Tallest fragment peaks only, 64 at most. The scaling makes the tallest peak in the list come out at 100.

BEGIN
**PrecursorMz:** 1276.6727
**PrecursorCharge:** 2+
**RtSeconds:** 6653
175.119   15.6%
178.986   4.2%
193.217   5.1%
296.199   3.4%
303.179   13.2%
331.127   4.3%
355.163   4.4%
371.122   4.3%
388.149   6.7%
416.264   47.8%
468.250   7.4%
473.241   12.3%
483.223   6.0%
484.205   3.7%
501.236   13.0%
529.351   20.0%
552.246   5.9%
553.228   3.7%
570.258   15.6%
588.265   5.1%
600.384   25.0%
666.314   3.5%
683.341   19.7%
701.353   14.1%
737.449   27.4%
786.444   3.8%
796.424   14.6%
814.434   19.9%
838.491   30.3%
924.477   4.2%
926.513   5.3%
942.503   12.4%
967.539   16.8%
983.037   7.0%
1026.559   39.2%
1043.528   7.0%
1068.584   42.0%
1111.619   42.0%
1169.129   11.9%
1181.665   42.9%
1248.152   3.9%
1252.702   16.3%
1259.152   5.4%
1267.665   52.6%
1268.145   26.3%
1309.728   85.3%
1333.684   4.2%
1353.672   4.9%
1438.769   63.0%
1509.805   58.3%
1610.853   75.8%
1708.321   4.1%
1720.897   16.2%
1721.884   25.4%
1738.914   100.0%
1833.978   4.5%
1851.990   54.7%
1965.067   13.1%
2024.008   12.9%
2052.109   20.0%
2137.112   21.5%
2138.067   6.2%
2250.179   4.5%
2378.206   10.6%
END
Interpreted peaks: 175.119 -> y1 | 303.179 -> y2 | 331.127 -> b3 | 371.122 -> b4-NH3 | 388.149 -> b4 | 416.264 -> y3 | 473.241 -> a5 | 483.223 -> b5-H2O | 484.205 -> b5-NH3 | 501.236 -> b5 | 529.351 -> y4 | 570.258 -> b6-H2O | 588.265 -> b6 | 600.384 -> y5 | 683.341 -> b7-H2O | 701.353 -> b7 | 737.449 -> y6 | 786.444 -> a8 | 796.424 -> b8-H2O | 814.434 -> b8 | 838.491 -> y7 | 924.477 -> b9-H2O | 926.513 -> y17++ | 942.503 -> b9 | 967.539 -> y8 | 983.037 -> y18++ | 1026.559 -> y19++ | 1043.528 -> b10 | 1068.584 -> y9 | 1111.619 -> y21++ | 1169.129 -> y22++ | 1181.665 -> y10 | 1252.702 -> y11 | 1267.665 -> precursor-H2O++ | 1268.145 -> precursor-NH3++ | 1309.728 -> y12 | 1353.672 -> b14-H2O | 1438.769 -> y13 | 1509.805 -> y14 | 1610.853 -> y15 | 1720.897 -> y16-H2O | 1721.884 -> y16-NH3 | 1738.914 -> y16 | 1833.978 -> y17-H2O | 1851.990 -> y17 | 1965.067 -> y18 | 2024.008 -> b20 | 2052.109 -> y19 | 2137.112 -> b21 | 2250.179 -> b22 | 2378.206 -> b23
Top candidate: SQDGISLIQTAEGALTETHAILQR (very high)
PTMs: none; Molecular formula: C108H182N32O39; Monoisotopic mass: 2551.3242 Da; Error: +2.6 ppm; Intensity explained: 95%; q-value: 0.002; Neutral mass: 2551.331 Da

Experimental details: Organisms in this study: Escherichia coli and Bacillus subtilis subsp. subtilis 6051-HGW. Cell pellets lysed in SDS/DTT buffer at 95 °C, FASP tryptic digestion; 400-800 ng peptides on C18 precolumn and 50 cm PepMap C18 column, 140 min gradient, Q Exactive Plus, MS1 resolution 70,000, data-dependent MS/MS. Peptides were generated by digestion with trypsin. Run on Q Exactive Plus, fragmented with HCD.